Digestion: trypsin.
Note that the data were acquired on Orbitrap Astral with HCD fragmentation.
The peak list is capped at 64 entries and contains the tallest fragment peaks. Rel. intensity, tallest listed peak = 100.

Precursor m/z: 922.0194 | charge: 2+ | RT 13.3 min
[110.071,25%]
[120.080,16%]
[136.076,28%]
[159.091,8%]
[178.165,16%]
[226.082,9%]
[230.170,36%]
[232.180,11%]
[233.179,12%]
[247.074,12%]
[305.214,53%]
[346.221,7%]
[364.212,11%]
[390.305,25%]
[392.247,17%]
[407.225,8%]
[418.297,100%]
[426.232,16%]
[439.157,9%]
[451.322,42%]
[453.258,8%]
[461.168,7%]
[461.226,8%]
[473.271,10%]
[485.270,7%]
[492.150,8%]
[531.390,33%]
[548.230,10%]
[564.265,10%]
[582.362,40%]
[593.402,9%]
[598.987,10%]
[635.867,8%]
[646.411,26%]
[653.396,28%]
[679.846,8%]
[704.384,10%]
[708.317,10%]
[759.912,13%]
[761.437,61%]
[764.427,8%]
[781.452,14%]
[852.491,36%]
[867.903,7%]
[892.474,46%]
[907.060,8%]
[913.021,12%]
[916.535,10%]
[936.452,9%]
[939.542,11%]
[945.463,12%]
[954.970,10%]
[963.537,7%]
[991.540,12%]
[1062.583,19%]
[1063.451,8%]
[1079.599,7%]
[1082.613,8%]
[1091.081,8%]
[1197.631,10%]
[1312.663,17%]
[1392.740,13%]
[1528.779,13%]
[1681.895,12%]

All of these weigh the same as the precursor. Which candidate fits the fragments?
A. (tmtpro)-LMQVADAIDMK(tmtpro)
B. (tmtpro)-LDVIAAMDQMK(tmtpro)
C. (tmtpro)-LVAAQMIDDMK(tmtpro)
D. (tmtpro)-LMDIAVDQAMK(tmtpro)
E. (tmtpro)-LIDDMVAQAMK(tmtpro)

E
b and y ions with a match: 4 for A, 4 for B, 4 for C, 7 for D and 16 for E.

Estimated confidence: 99%
Peak labels: 247.074 [internal-DM] | 305.214 [cleaved tag] | 390.305 [a(1)+] | 418.297 [b(1)+] | 451.322 [y(1)+] | 461.168 [internal-DDMV] | 531.390 [b(2)+] | 582.362 [y(2)+] | 646.411 [b(3)+] | 653.396 [y(3)+] | 761.437 [b(4)+] | 764.427 [y(4)-NH3+] | 781.452 [y(4)+] | 852.491 [y(5)+] | 892.474 [b(5)+] | 913.021 [p-H2O++] | 991.540 [b(6)+] | 1062.583 [b(7)+] | 1082.613 [y(7)+] | 1197.631 [y(8)+] | 1312.663 [y(9)+] | 1392.740 [b(10)+]